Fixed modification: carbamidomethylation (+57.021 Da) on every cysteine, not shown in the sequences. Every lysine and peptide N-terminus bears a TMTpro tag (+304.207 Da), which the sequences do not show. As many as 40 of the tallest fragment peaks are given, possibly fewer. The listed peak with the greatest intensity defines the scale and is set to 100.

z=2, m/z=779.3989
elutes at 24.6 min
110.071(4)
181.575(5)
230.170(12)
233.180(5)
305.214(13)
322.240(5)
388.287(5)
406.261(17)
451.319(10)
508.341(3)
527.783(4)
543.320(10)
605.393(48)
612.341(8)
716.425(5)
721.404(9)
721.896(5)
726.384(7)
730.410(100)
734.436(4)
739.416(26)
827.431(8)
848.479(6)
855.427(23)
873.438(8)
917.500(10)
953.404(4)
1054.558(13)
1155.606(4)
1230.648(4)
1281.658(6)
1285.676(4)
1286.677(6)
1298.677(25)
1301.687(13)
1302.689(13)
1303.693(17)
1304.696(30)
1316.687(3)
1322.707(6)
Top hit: THS(ph)NEPGK (99%)
Chemical formula: C51[13C]14H107N14[15N]4O23P | Calculated monoisotopic mass: 1556.7845 Da | Precursor mass error: -0.8 ppm | Matched intensity: 57% | Bond coverage: 7 of 7 | Stretches of unproven order: none
Ion assignments:
imm(H): 110.071
whole tag: 305.214
b1: 406.261
y1: 451.319
y2: 508.341
y7-H3PO4 2+: 527.783
b2: 543.320
y3: 605.393
b3-H3PO4: 612.341
y4-H2O: 716.425
b4-H3PO4: 726.384
p-H3PO4 2+: 730.410
y4: 734.436
y5: 848.479
b5-H3PO4: 855.427
y6-H3PO4: 917.500
b5: 953.404
y7-H3PO4: 1054.558

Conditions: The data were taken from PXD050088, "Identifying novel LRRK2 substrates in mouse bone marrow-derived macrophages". Sample species: Mus musculus. Sample conditions: material: bone marrow-derived macrophages. Proteins were proteolysed with trypsin. The peptide ions were fragmented by HCD; the mass spectrometer was Orbitrap Eclipse.